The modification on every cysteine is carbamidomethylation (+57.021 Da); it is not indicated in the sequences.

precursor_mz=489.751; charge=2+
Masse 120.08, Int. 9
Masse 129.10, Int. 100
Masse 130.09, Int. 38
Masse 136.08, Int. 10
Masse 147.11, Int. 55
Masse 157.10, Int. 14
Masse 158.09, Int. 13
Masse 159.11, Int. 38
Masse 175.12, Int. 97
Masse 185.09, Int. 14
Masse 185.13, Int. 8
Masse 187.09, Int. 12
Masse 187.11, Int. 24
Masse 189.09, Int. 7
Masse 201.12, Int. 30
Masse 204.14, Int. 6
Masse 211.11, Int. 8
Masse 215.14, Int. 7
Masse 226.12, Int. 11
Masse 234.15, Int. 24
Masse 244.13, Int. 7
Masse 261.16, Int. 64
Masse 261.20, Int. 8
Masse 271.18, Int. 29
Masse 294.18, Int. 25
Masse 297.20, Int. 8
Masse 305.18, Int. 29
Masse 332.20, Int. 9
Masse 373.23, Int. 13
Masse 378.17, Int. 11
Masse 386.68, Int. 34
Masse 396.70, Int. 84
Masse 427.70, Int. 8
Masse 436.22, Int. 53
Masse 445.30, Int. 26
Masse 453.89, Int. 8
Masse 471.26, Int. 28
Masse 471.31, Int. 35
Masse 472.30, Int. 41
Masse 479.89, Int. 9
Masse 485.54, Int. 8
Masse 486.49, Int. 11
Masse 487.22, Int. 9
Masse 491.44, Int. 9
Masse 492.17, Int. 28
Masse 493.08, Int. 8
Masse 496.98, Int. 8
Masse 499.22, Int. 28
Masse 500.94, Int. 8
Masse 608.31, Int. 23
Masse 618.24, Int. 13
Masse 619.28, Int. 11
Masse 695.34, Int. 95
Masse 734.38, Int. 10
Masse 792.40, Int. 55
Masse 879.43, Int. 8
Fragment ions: {"y1": 147.11, "y2": 294.18, "y5": 608.31, "y6": 695.34, "y7": 792.40, "y7++": 396.70, "y8": 879.43, "b2": 187.11, "y1-H2O": 129.10, "y1-NH3": 130.09, "a2": 159.11, "internal PSGQE": 499.22, "imm F": 120.08}
Possible sequences:
1. VSPSGQEFK (99%)
Modified residues: none; Elemental formula: C43H67N11O15; Observed mass: 977.487 Da; Residues the ladder does not order: G5-E7

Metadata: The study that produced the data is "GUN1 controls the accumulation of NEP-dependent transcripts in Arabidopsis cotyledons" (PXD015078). The sample was sourced from Arabidopsis thaliana. Experimental condition: strain: Col-0; genotype: wild type; material: seedlings (cotyledons); treatment: lincomycin; time: 6 days after sowing; extract: soluble protein fraction. Protein cleavage by trypsin. The mass spectrometer was Q Exactive.